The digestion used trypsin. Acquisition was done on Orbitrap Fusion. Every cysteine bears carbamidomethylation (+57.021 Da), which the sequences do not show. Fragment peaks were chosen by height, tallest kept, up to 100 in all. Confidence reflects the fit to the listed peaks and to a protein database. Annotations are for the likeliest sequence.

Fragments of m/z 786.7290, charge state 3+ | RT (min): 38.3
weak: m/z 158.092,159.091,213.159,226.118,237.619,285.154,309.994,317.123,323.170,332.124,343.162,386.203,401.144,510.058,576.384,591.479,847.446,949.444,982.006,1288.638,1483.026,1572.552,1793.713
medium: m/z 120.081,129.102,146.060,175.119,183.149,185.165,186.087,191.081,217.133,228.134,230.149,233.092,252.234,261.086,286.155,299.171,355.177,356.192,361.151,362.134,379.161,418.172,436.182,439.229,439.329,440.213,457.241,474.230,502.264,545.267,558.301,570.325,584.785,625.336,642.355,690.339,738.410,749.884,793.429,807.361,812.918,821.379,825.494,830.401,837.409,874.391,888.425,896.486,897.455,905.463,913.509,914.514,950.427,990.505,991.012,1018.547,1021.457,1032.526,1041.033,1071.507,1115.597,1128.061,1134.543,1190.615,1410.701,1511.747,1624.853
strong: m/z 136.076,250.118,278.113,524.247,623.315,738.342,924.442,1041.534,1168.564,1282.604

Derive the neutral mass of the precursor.
2357.165 Da, obtained as 3 × (m/z − 1.00728).

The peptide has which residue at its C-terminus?
Arginine, R.

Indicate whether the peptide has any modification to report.
No, there is none to report.

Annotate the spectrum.
mz,ion
175.119,y1 +R
524.247,y4 +GYE
623.315,y5 +V
738.342,y6 +D
837.409,y7 +V
924.442,y8 +S
1071.507,y9 +F
1168.564,y10 +P
584.785,y10²⁺
1282.604,y11 +N
1410.701,y12 +K
1511.747,y13 +T
812.918,y14²⁺ +I
905.463,y16²⁺ +NA
990.505,y18²⁺ +GI
1041.033,y19²⁺ +T
278.113,b2 +NY
379.161,b3 +T
436.182,b4 +G
1190.615,b11
158.092,y1-NH3
982.006,y18-NH3²⁺
1032.526,y19-NH3²⁺
261.086,b2-NH3
361.151,b3-H2O
362.134,b3-NH3
418.172,b4-H2O
830.401,b8-NH3
250.118,a2
186.087,int(NA)
228.134,int(IN)
230.149,int(TK)
285.154,int(GIN)
299.171,int(INA)
356.192,int(GINA)
386.203,int(TGIN)
120.081,F immonium
136.076,Y immonium
991.012,y18²⁺ isotope
1041.534,y19²⁺ isotope

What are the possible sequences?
{"NYTGINAITKNPFSVDVGYER": 0.99}